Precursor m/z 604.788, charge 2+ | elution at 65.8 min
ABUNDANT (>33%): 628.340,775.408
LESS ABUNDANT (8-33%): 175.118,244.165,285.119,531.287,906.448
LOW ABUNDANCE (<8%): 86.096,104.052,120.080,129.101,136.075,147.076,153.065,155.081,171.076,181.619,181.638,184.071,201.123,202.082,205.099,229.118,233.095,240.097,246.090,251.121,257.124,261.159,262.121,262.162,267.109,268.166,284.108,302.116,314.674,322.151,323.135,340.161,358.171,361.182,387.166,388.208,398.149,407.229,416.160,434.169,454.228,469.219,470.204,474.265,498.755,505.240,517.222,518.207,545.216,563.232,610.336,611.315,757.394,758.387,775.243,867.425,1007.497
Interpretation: GGSTMFPGIADR, probability 99%
PTMs: none
Chemical formula: C51H81N15O17S
Bond coverage: 8 of 11
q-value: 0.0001
Protein: Actin-7 (ACT7, P53492)
Position in protein: 303-314
Taxon: Arabidopsis thaliana
Specificity: one end was not made by the enzyme
Order taken from the database: G1-S3, A10-D11
Ions assigned: {"y1": 175.118, "y3": 361.182, "y4": 474.265, "y5": 531.287, "y6": 628.340, "y6++": 314.674, "y7": 775.408, "y7++": 388.208, "y8": 906.448, "y9": 1007.497, "b3": 202.082, "b5": 434.169, "y6-NH3": 611.315, "y7-H2O": 757.394, "y7-NH3": 758.387, "b3-H2O": 184.071, "b4-H2O": 285.119, "b5-H2O": 416.160, "b6-H2O": 563.232, "PG internal": 155.081, "TM-CO internal": 205.099, "TM internal": 233.095, "PGI internal": 268.166, "PGIAD internal": 454.228, "imm. L/I": 86.096, "imm. M": 104.052, "imm. F": 120.080}

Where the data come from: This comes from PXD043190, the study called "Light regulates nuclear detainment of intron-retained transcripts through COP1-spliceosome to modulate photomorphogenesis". Organism of origin: Arabidopsis thaliana. Sample details: genotype: DCS1 overexpression (YFP tag); treatment: immunoprecipitation bait DCS1 (YFP tag). Proteins were subjected to digestion with trypsin. Setup: Orbitrap Fusion, HCD.